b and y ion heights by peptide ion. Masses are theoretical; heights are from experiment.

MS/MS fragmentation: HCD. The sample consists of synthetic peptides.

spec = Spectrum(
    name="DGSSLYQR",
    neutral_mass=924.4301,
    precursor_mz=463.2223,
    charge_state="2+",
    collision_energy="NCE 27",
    data=[(173.056,0.284,"b2"),(175.119,0.136,"y1"),(260.088,0.173,"b3"),(290.166,0.047,"y4^2+"),(303.178,0.204,"y2"),(333.682,0.022,"y5^2+"),(347.120,0.030,"b4"),(377.198,0.044,"y6^2+"),(405.709,0.004,"y7^2+"),(460.204,0.023,"b5"),(466.241,1.000,"y3"),(579.325,0.535,"y4"),(623.267,0.005,"b6"),(666.357,0.722,"y5"),(753.389,0.240,"y6"),(810.410,0.022,"y7")]
)

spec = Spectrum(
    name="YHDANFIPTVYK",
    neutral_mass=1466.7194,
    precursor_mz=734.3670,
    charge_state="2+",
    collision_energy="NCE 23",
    data=[(147.113,0.071,"y1"),(301.130,1.000,"b2"),(310.176,0.275,"y2"),(409.245,0.045,"y3"),(416.156,0.251,"b3"),(431.198,0.009,"b7^2+"),(487.194,0.136,"b4"),(510.292,0.027,"y4"),(530.248,0.008,"b9^2+"),(579.783,0.008,"b10^2+"),(601.237,0.104,"b5"),(607.345,0.678,"y5"),(652.835,0.572,"y11^2+"),(661.314,0.007,"b11^2+"),(720.429,0.142,"y6"),(748.305,0.157,"b6"),(861.389,0.435,"b7"),(867.497,0.104,"y7"),(958.442,0.009,"b8"),(981.540,0.147,"y8"),(1052.578,0.194,"y9"),(1059.489,0.020,"b9"),(1158.558,0.107,"b10"),(1167.604,0.765,"y10"),(1321.621,0.037,"b11")]
)

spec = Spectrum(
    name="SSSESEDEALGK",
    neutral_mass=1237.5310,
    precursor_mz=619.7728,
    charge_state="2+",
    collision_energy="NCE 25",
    data=[(147.113,0.061,"y1"),(175.071,0.344,"b2"),(204.134,0.382,"y2"),(262.103,0.048,"b3"),(317.218,0.102,"y3"),(388.255,0.091,"y4"),(391.146,0.169,"b4"),(478.178,0.060,"b5"),(517.298,0.053,"y5"),(532.741,0.376,"y10^2+"),(576.257,0.105,"y11^2+"),(632.325,0.235,"y6"),(761.368,0.299,"y7"),(848.400,1.000,"y8"),(977.442,0.291,"y9"),(1035.411,0.047,"b10"),(1064.474,0.539,"y10")]
)

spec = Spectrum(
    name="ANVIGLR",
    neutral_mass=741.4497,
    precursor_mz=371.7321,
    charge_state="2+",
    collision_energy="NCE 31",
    data=[(175.119,0.322,"y1"),(186.087,0.763,"b2"),(229.658,0.009,"y4^2+"),(285.156,0.081,"b3"),(288.203,0.043,"y2"),(345.224,0.952,"y3"),(458.309,1.000,"y4"),(557.377,0.583,"y5"),(671.420,0.068,"y6")]
)

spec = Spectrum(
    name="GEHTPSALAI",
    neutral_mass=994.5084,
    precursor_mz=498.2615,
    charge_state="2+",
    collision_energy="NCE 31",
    data=[(132.102,1.000,"y1"),(187.071,0.006,"b2"),(203.139,0.854,"y2"),(316.223,0.013,"y3"),(324.130,0.187,"b3"),(340.654,0.096,"b7^2+"),(397.196,0.151,"b8^2+"),(425.178,0.785,"b4"),(432.714,0.024,"b9^2+"),(522.231,0.020,"b5"),(609.263,0.072,"b6"),(680.300,0.877,"b7"),(793.384,0.751,"b8"),(864.421,0.401,"b9")]
)

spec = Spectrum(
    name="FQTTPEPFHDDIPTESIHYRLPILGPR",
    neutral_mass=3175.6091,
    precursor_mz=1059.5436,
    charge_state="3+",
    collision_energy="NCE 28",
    data=[(165.100,0.340,"y3^2+"),(175.119,0.227,"y1"),(276.134,1.000,"b2"),(377.182,0.269,"b3"),(478.230,0.118,"b4"),(652.414,0.115,"y6"),(711.422,0.259,"y12^2+"),(874.994,0.391,"y15^2+"),(931.536,0.725,"y16^2+"),(989.049,0.316,"y17^2+"),(1046.563,0.298,"y18^2+"),(1115.092,0.387,"y19^2+"),(1188.627,0.104,"y20^2+"),(1237.153,0.640,"y21^2+"),(1301.674,0.164,"y22^2+"),(1350.201,0.591,"y23^2+"),(1451.248,0.156,"y25^2+")]
)

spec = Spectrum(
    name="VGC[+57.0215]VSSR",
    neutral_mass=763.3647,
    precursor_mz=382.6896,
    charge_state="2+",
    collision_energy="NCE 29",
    data=[(157.097,0.123,"b2"),(175.119,0.096,"y1"),(262.151,0.046,"y2"),(304.645,0.070,"y5^2+"),(317.128,0.109,"b3"),(333.155,0.010,"y6^2+"),(349.183,0.342,"y3"),(448.251,0.337,"y4"),(608.282,0.328,"y5"),(665.304,1.000,"y6")]
)

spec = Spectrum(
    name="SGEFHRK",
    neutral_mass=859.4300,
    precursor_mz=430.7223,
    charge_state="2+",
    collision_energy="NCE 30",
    data=[(145.061,0.478,"b2"),(147.113,0.417,"y1"),(274.103,0.610,"b3"),(294.174,0.501,"y4^2+"),(303.214,0.385,"y2"),(358.696,0.104,"y5^2+"),(387.206,0.903,"y6^2+"),(440.273,0.867,"y3"),(587.341,1.000,"y4"),(716.384,0.338,"y5"),(773.405,0.106,"y6")]
)

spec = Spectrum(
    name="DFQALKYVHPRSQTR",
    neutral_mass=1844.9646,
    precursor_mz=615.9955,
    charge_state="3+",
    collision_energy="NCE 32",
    data=[(175.119,0.140,"y1"),(263.103,0.150,"b2"),(276.167,0.011,"y2"),(372.709,0.088,"y6^2+"),(391.161,0.185,"b3"),(441.239,0.090,"y7^2+"),(462.198,0.153,"b4"),(490.773,0.121,"y8^2+"),(572.305,0.507,"y9^2+"),(575.282,0.023,"b5"),(636.352,0.659,"y10^2+"),(692.894,0.656,"y11^2+"),(703.377,0.023,"b6"),(728.413,1.000,"y12^2+"),(744.411,0.025,"y6"),(792.442,0.406,"y13^2+"),(866.441,0.009,"b7"),(881.470,0.011,"y7"),(965.509,0.009,"b8")]
)

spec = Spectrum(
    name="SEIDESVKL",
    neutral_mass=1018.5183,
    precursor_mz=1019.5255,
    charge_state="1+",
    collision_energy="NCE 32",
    data=[(217.082,0.909,"b2"),(260.197,1.000,"y2"),(330.166,0.403,"b3"),(359.265,0.208,"y3"),(445.193,0.783,"b4"),(446.297,0.393,"y4"),(574.235,0.354,"b5"),(575.340,0.338,"y5"),(661.268,0.413,"b6"),(690.367,0.226,"y6"),(760.336,0.111,"b7"),(803.451,0.139,"y7"),(888.431,0.036,"b8")]
)

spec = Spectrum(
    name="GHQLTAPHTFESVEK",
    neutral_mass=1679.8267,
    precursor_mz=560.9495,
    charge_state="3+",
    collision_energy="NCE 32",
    data=[(147.113,0.721,"y1"),(195.088,1.000,"b2"),(276.155,0.111,"y2"),(323.146,0.296,"b3"),(421.717,0.101,"b8^2+"),(436.230,0.061,"b4"),(462.256,0.135,"y4"),(472.241,0.114,"b9^2+"),(488.740,0.136,"y8^2+"),(537.267,0.366,"y9^2+"),(537.278,0.366,"b5"),(572.785,0.097,"y10^2+"),(591.298,0.187,"y5"),(608.315,0.253,"b6"),(610.296,0.094,"b11^2+"),(623.309,0.175,"y11^2+"),(653.812,0.097,"b12^2+"),(679.851,0.142,"y12^2+"),(705.368,0.090,"b7"),(738.367,0.165,"y6"),(839.415,0.240,"y7"),(976.473,0.114,"y8")]
)

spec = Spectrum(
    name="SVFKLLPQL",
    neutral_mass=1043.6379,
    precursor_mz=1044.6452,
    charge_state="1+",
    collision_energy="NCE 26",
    data=[(187.108,0.009,"b2"),(334.176,0.021,"b3"),(357.213,0.084,"y3"),(462.271,0.069,"b4"),(470.297,0.042,"y4"),(575.355,0.307,"b5"),(583.381,0.012,"y5"),(688.439,1.000,"b6"),(711.476,0.014,"y6"),(785.492,0.020,"b7"),(858.545,0.032,"y7"),(913.551,0.046,"b8")]
)

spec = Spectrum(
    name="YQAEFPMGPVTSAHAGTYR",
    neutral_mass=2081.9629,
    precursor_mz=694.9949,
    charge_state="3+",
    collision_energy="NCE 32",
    data=[(175.119,0.060,"y1"),(292.129,0.625,"b2"),(338.182,0.028,"y2"),(352.677,0.029,"y6^2+"),(363.166,0.196,"b3"),(431.712,0.018,"y8^2+"),(439.230,0.017,"y3"),(482.236,0.201,"y9^2+"),(492.209,0.075,"b4"),(496.251,0.104,"y4"),(531.770,0.008,"y10^2+"),(567.289,0.142,"y5"),(580.296,0.177,"y11^2+"),(608.807,0.592,"y12^2+"),(639.277,0.022,"b5"),(674.327,0.176,"y13^2+"),(704.347,0.189,"y6"),(722.854,1.000,"y14^2+"),(775.385,0.128,"y7"),(796.388,0.306,"y15^2+"),(860.909,0.012,"y16^2+"),(862.417,0.230,"y8"),(896.428,0.053,"y17^2+"),(924.392,0.009,"b8"),(963.464,0.315,"y9"),(1062.533,0.058,"y10"),(1159.585,0.248,"y11"),(1216.607,0.324,"y12"),(1347.647,0.109,"y13"),(1444.700,0.105,"y14")]
)